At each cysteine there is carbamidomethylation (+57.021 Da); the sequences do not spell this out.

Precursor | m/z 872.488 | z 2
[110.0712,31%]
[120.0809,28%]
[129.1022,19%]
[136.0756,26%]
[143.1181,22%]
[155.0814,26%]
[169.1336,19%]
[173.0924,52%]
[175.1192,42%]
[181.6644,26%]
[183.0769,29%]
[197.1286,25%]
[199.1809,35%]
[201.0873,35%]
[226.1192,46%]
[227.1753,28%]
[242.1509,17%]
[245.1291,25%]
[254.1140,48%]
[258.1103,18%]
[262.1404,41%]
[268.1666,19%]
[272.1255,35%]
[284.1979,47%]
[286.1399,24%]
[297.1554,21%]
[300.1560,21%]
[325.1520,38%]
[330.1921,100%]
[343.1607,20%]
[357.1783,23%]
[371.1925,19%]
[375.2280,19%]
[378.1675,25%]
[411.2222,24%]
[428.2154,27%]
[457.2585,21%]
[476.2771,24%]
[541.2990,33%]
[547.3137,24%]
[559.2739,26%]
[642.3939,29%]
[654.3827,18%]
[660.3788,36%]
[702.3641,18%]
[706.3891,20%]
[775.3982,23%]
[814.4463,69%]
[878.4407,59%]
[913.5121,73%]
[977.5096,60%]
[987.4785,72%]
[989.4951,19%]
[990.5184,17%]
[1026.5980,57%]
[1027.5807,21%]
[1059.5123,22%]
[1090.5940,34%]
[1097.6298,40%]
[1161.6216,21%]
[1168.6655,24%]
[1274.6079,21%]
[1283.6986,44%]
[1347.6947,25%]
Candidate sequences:
- LLGIDAAIVGDLM(ox)ATVR	99%
Formula: C76H134N20O24S
Monoisotopic mass: 1742.9601 Da
Backbone bonds with an ion: 9 of 16
Protein: Alanine--tRNA ligase (alaS, P9WFW7)
Protein's organism: Mycobacterium tuberculosis
Fragment matches: 175.1192: y1; 706.3891: y6; 878.4407: y8; 977.5096: y9; 1090.5940: y10; 1161.6216: y11; 1347.6947: y13; 227.1753: b2; 284.1979: b3; 654.3827: b7; 642.3939: y6-CH4SO; 814.4463: y8-CH4SO; 913.5121: y9-CH4SO; 1026.5980: y10-CH4SO; 1097.6298: y11-CH4SO; 1168.6655: y12-CH4SO; 1283.6986: y13-CH4SO; 199.1809: a2

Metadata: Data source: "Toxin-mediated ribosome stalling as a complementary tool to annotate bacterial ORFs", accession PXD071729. The sample material stems from Mycobacterium tuberculosis H37Rv. Digest: trypsin. Instrument | Orbitrap Eclipse.